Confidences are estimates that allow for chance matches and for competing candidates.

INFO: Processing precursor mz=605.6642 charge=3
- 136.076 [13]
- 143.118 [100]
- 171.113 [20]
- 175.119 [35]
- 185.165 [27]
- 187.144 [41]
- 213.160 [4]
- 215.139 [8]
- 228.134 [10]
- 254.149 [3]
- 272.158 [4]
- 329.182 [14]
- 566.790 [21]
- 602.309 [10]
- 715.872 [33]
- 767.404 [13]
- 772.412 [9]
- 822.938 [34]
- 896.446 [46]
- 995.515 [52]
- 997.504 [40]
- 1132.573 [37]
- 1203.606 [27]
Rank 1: GITINIAHVEYETAKR, secure, 99%
PTMs: none
Cleavages seen: 9 of 15
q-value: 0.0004
Measured neutral mass: 1813.971 Da
Order not shown by the fragments: G1-I2, N5-I6, Y11-K15
Peaks accounted for: imm. Y = 136.08 | a2 = 143.12 | b2 = 171.11 | y1 = 175.12 | int IT-28 = 187.14 | int IT = 215.14 | int IN = 228.13 | b3-18 = 254.15 | b3 = 272.16 | int TIN = 329.18 | y9^2 = 566.79 | y10^2 = 602.31 | y12^2 = 715.87 | y6 = 767.40 | y13^2 = 772.41 | y14^2 = 822.94 | y7 = 896.45 | y8 = 995.52 | y9 = 1132.57 | y10 = 1203.61

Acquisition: Experimental condition: organism: Homo sapiens (ancient); material: dental calculus; extract: demineralized, SP3 protein extraction. Digested with trypsin. Data acquired on Q Exactive.